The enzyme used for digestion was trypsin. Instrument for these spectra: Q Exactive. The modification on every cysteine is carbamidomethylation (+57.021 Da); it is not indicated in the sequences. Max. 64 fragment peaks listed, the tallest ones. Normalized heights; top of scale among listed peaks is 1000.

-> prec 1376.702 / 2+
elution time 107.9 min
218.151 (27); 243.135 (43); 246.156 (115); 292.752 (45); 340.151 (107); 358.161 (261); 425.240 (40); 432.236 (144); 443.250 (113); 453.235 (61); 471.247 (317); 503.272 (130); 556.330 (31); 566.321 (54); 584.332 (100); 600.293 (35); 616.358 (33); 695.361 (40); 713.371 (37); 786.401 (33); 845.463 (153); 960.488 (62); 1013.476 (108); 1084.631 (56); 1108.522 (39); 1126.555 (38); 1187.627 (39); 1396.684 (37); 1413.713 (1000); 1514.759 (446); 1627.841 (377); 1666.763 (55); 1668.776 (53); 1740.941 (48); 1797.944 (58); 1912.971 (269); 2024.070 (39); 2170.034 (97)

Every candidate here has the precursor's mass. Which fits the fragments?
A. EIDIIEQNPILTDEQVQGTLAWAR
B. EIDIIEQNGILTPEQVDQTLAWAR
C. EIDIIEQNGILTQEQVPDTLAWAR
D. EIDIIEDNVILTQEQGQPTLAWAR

Chosen: B (EIDIIEQNGILTPEQVDQTLAWAR).

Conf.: 90%
Fragment annotation:
b2 243.135
y2 246.156
b3-H2O 340.151
b3 358.161
y3 432.236
a4 443.250
b4-H2O 453.235
b4 471.247
y4 503.272
a5 556.330
b5-H2O 566.321
b5 584.332
y5 616.358
b6-H2O 695.361
b6 713.371
y7 845.463
y8 960.488
y10 1187.627
y12-NH3 1396.684
y12 1413.713
y13 1514.759
y14 1627.841
y15 1740.941
y16 1797.944